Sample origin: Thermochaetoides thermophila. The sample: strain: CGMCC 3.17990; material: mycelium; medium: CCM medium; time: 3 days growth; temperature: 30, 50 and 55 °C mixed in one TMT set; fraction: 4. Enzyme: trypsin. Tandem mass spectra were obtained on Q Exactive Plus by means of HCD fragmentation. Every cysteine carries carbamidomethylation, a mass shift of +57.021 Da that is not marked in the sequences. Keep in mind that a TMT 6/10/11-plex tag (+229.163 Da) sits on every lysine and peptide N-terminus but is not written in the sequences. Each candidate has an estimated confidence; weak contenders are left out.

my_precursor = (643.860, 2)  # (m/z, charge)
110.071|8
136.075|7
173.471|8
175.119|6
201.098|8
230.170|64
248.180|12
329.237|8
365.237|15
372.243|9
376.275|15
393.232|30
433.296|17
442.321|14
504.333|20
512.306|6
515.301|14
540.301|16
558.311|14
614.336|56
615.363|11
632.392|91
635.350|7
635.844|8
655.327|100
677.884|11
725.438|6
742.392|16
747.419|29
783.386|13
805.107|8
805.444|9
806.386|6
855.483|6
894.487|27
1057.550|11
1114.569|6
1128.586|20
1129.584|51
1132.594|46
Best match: YFN[+0.9840]QAGK - 0.99
Mods: deamidation on N3 | Elemental formula: C54[13C]8H93N11[15N]2O16 | Intensity explained: 56% | Bonds covered: 6 of 6 | Taxon: Chaetomium thermophilum | Precursor neutral mass: 1285.705 Da
Annotated peaks:
655.327: b3
632.392: y4
230.170: whole tag
393.232: b1
747.419: y5
894.487: y6
504.333: y3
433.296: y2
540.301: b2
365.237: a1
376.275: y1
783.386: b4
615.363: y4-NH3
136.075: immonium Y
635.350: precursor-NH3 2+
512.306: a2